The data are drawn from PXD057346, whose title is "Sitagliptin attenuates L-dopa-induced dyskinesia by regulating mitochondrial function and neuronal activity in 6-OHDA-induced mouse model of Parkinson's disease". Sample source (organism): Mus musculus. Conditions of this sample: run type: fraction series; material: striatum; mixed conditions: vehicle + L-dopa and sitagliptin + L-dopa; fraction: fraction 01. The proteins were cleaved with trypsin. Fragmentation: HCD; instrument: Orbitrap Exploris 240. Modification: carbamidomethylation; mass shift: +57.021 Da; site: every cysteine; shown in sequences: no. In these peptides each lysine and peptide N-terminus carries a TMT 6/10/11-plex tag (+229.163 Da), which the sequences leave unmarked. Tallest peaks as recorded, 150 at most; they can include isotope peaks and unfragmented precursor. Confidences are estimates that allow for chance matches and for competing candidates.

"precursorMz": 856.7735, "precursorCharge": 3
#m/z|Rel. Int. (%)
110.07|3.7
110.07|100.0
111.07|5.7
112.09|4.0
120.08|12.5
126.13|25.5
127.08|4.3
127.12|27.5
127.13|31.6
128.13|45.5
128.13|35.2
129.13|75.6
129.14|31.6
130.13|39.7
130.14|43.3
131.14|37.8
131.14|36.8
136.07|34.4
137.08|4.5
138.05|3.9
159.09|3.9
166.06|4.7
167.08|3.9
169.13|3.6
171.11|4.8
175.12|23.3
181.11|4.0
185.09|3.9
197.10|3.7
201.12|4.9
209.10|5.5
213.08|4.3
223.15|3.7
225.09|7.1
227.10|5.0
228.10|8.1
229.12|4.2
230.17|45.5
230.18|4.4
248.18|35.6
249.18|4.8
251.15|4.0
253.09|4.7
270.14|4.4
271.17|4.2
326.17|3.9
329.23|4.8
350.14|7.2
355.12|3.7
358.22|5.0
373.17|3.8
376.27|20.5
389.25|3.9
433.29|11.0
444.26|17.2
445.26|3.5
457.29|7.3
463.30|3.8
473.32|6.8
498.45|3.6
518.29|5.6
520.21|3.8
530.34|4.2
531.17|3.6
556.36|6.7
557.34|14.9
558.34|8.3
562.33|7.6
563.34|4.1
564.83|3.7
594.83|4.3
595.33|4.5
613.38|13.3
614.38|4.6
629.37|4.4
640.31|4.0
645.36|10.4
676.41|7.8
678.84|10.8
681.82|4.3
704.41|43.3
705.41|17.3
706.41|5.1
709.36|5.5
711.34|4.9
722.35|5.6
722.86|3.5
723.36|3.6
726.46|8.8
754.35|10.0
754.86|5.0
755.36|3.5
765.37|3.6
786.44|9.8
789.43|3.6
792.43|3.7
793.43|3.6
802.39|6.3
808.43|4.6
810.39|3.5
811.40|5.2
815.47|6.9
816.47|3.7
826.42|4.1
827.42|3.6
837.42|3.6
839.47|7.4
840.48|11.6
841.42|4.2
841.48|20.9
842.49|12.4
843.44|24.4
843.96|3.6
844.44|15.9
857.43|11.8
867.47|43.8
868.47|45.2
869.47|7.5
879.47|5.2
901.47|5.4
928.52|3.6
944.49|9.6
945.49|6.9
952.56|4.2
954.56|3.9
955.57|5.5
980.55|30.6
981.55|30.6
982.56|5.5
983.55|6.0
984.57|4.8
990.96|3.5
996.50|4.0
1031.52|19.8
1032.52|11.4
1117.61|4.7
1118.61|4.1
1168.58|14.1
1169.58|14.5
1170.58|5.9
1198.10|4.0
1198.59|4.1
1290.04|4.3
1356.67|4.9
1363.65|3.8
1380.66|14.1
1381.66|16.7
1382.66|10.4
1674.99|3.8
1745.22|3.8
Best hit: VDLFYLHAPDHSTPVEETLR
Confidence in the match: 99%
Lower-ranked matches: none in contention
Modifications: only the fixed ones
Elemental formula: C114[13C]4H179N28[15N]O35
Error: -9.2 ppm
Intensity explained: 72%
From protein: Aflatoxin B1 aldehyde reductase member 2 (Akr7a2, Q8CG76)
Residues: 143-162
Taxon: Mus musculus
Precursor neutral mass: 2567.299 Da
Interpreted peaks: 110.07 imm H, 111.07 imm H 13C, 112.09 imm R-NH3, 120.08 imm F, 126.13 tag reporter, 127.12 tag reporter, 127.13 tag reporter, 128.13 tag reporter, 128.13 tag reporter, 129.13 tag reporter, 129.14 tag reporter, 130.13 tag reporter, 130.14 tag reporter, 131.14 tag reporter, 131.14 tag reporter, 136.07 imm Y, 137.08 imm Y 13C, 175.12 y1, 181.11 internal HA-CO, 185.09 internal PD-CO, 197.10 internal HS-CO, 201.12 internal DL-CO, 209.10 internal HA, 213.08 internal PD, 223.15 internal LH-CO, 225.09 internal HS, 229.12 internal DL, 230.17 whole tag, 251.15 internal LH, 253.09 internal DH, 271.17 y2-NH3, 326.17 internal PVE, 329.23 b1, 350.14 internal PDH, 389.25 y3, 444.26 b2, 445.26 b2 13C, 518.29 y4, 557.34 b3, 558.34 b3 13C, 594.83 b8++, 595.33 b8++ 13C, 676.41 a4, 681.82 y12-H2O++, 704.41 b4, 705.41 b4 13C, 706.41 b4 13C2, 826.42 y7-NH3, 827.42 y7-NH3 13C, 839.47 a5, 843.44 y7, 844.44 y7 13C, 867.47 b5, 868.47 b5 13C, 869.47 b5 13C2, 944.49 y8, 945.49 y8 13C, 952.56 a6, 980.55 b6, 981.55 b6 13C, 982.56 b6 13C2, 983.55 b6 13C3, 1031.52 y9, 1032.52 y9 13C, 1117.61 b7, 1118.61 b7 13C, 1168.58 y10, 1169.58 y10 13C, 1170.58 y10 13C2, 1380.66 y12, 1381.66 y12 13C, 1382.66 y12 13C2